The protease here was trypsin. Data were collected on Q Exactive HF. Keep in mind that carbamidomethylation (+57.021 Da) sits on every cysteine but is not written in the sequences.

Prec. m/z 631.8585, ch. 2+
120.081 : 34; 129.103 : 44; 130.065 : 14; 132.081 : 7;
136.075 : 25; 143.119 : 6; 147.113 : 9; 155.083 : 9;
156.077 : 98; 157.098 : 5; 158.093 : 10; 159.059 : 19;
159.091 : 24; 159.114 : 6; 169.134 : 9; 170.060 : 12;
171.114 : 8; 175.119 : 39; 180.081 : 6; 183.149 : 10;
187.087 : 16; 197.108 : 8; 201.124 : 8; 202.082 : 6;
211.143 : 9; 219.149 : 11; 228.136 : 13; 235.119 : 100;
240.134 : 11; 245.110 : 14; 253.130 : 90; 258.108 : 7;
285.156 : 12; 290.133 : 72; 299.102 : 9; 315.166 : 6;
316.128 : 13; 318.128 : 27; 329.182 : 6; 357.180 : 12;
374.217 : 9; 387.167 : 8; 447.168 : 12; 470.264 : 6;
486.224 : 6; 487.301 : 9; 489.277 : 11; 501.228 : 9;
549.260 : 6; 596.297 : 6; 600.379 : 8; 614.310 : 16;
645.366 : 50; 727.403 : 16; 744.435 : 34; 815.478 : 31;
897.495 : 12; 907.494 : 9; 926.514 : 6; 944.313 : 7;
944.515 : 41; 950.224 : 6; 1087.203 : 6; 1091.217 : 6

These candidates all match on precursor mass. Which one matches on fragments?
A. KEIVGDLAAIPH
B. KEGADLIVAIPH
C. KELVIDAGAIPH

B, namely KEGADLIVAIPH.

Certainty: 0.99
Peak assignments:
ion	m/z
y(1)	156.077
y(2)	253.130
b(3)	315.166
b(5)	501.228
b(6)	614.310
b(7)	727.403
b(9)	897.495
y(2)-H2O	235.119
b(2)-H2O	240.134
b(6)-H2O	596.297
int. EGA	258.108